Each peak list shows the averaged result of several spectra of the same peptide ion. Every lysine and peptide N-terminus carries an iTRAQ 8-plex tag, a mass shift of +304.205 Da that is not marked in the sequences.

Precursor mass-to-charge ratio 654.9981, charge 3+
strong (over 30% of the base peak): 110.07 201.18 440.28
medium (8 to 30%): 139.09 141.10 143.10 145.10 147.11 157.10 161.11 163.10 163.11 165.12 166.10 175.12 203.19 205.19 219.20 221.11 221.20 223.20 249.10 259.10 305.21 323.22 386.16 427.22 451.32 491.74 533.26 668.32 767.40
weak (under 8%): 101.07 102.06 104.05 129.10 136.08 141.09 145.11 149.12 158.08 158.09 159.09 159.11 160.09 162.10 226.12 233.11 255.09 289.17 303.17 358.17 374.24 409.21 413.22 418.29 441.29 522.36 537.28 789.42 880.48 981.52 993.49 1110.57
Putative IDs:
1) Q[Gln->pyro-Glu]HHYETIVMGASFR	0.99
Modified residues: cyclisation to pyroglutamate on Q1 | Calculated mass: 1961.9725 Da | Intensity explained: 31% | Source protein: Transaldolase A (talA, P0A867) | Order not shown by the fragments: Q1-Y4, G10-F13
Explained peaks:
ion	m/z
E immonium	102.06
M immonium	104.05
H immonium	110.07
Y immonium	136.08
y1-NH3	158.09
y1	175.12
cleaved tag	305.21
b4++	427.22
b5++	491.74
b6-H2O++	533.26
y5	537.28
y6	668.32
y7	767.40
y8	880.48
y9	981.52
y10	1110.57

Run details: Material from Escherichia coli was analysed. Fragmentation was done with HCD.